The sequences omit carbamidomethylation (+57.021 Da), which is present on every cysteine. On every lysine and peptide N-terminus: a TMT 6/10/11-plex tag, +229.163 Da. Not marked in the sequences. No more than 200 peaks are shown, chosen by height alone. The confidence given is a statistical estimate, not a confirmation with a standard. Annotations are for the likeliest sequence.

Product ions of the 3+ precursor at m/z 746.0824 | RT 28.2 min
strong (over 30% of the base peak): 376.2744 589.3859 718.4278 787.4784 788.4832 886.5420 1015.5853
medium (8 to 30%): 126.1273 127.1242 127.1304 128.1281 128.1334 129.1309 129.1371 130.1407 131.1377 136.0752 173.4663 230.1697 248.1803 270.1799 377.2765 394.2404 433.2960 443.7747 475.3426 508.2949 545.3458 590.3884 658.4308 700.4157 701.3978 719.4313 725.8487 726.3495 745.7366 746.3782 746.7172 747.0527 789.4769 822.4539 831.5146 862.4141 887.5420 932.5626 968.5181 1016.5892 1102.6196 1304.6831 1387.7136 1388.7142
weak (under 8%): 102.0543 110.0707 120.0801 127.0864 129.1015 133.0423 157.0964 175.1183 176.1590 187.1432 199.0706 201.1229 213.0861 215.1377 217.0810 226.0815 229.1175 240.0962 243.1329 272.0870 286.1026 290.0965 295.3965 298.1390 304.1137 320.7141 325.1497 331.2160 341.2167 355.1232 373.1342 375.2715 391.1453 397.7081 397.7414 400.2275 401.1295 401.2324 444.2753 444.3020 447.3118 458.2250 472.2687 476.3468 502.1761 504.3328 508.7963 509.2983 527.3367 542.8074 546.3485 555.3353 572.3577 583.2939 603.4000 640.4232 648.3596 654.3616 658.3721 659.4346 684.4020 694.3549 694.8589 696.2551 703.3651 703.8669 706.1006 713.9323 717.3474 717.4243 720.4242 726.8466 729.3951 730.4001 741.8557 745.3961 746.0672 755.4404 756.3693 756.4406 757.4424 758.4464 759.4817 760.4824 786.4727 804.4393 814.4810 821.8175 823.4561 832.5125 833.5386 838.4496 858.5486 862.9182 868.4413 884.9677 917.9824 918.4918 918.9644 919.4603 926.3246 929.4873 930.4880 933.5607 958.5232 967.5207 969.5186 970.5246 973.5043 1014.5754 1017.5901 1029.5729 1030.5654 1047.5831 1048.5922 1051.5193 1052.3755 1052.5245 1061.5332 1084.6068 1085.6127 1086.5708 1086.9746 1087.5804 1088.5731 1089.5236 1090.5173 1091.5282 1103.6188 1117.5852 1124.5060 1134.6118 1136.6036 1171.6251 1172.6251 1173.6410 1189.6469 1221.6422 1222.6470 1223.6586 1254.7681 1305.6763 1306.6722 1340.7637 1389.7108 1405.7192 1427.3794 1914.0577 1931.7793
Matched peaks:
b(5)	787.4784
y(4)	718.4278
y(1)	376.2744
b(6)	886.5420
y(3)	589.3859
b(7)	1015.5853
b(5) M+1	788.4832
b(7) M+1	1016.5892
whole tag	230.1697
b(4)	658.4308
y(2)	475.3426
y(4) M+1	719.4313
b(6) M+1	887.5420
reporter	129.1371
reporter	131.1377
reporter	130.1407
reporter	127.1304
y(4)-H2O	700.4157
y(4)-NH3	701.3978
b(8)	1102.6196
y(5)	831.5146
y(3) M+1	590.3884
y(1) M+1	377.2765
reporter	127.1242
reporter	128.1281
reporter	126.1273
reporter	129.1309
reporter	128.1334
b(3)	545.3458
b(11)-H2O	1387.7136
y(6)	932.5626
b(10)	1304.6831
b(11)-H2O M+1	1388.7142
int EV	229.1175
y(5) M+1	832.5125
b(8) M+1	1103.6188
int ESS-H2O	286.1026
b(11)	1405.7192
b(7) M+2	1017.5901
y(9)	1221.6422
b(2)	444.3020
int ES	217.0810
b(8)-H2O	1084.6068
y(2) M+1	476.3468
b(4) M+1	659.4346
y(7)	1047.5831
b(10) M+1	1305.6763
y(3)-NH3	572.3577
y(6) M+1	933.5607
int LE	243.1329
int ES-H2O	199.0706
Imm-E	102.0543
y(5)-NH3	814.4810
a(6)	858.5486
b(9)	1189.6469
int ESS	304.1137
int IT-CO	187.1432
int IT	215.1377
y(7) M+1	1048.5922
b(4)-H2O	640.4232
y(8)	1134.6118
int SSD-H2O	272.0870
int TIEN	458.2250
b(10) M+2	1306.6722
int EV-CO	201.1229
y(8)-NH3	1117.5852
b(9)-H2O	1171.6251
y(7)-NH3	1030.5654
int SSDT	391.1453
b(8)-H2O M+1	1085.6127
int SSD	290.0965
b(1)	331.2160
b(3)-H2O	527.3367
b(11)-H2O M+2	1389.7108
y(7)-H2O	1029.5729
y(9) M+2	1223.6586
a(5)	759.4817
b(9)-H2O M+1	1172.6251
y(9) M+1	1222.6470
b(3) M+1	546.3485
First choice: TITLEVESSDTIENVK
Match confidence: confident
Chemical formula: C91[13C]8H168N20[15N]2O35; Error: +0.1 ppm; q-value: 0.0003; Observed mass: 2235.225 Da; Order not fixed by the main ion series: none

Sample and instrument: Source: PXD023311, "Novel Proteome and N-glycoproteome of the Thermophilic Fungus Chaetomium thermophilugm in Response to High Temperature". Organism(s): Thermochaetoides thermophila. Conditions of this sample: strain: CGMCC 3.17990; material: mycelium; medium: CCM medium; time: 3 days growth; temperature: 30, 50 and 55 °C mixed in one TMT set; fraction: 8. Digested with trypsin. MS/MS on Q Exactive Plus, fragmentation by HCD.